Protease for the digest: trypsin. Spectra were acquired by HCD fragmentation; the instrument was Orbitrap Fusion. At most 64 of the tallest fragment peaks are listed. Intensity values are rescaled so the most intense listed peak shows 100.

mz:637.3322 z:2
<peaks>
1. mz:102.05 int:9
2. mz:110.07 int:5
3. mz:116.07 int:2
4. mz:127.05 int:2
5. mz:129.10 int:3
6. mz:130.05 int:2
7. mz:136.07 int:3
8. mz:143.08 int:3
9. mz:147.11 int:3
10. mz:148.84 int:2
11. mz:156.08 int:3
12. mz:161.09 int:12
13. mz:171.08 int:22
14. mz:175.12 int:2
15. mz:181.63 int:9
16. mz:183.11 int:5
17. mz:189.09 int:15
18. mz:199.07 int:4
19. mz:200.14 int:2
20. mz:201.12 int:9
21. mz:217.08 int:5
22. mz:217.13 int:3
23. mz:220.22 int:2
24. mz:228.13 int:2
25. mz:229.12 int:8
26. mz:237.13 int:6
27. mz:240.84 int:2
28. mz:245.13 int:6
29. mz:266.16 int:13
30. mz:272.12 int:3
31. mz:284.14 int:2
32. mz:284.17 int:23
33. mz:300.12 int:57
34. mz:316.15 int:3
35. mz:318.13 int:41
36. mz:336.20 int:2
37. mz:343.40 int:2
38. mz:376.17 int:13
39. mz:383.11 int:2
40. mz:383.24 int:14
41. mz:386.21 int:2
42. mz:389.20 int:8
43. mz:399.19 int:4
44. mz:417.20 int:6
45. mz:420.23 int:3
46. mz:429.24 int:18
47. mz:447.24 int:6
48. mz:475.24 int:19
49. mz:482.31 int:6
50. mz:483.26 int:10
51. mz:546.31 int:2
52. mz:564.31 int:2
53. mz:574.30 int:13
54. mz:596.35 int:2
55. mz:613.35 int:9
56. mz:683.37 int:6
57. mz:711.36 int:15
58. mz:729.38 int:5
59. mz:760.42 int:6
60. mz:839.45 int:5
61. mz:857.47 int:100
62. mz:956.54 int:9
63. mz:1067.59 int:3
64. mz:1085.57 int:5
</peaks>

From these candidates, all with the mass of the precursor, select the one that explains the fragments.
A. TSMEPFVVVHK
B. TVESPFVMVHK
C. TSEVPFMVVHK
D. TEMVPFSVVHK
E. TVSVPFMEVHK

Selected: C, TSEVPFMVVHK. Matched b and y ions stand at 6 for A, 9 for B, 13 for C, 4 for D and 4 for E.

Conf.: 0.99
Matched peaks:
147.11,y1
284.17,y2
383.24,y3
482.31,y4
613.35,y5
760.42,y6
857.47,y7
429.24,y7^2+
956.54,y8
1085.57,y9
189.09,b2
318.13,b3
417.20,b4
129.10,y1-18
266.16,y2-18
171.08,b2-18
300.12,b3-18
399.19,b4-18
161.09,a2
389.20,a4
199.07,internal-SE-18
201.12,internal-EV-28
217.08,internal-SE
217.13,internal-PF-28
229.12,internal-EV
237.13,internal-VH
245.13,internal-PF
316.15,internal-SEV
336.20,internal-VVH
376.17,internal-PFM
475.24,internal-VPFM
574.30,internal-PFMVV
711.36,internal-PFMVVH
102.05,Imm-E
110.07,Imm-H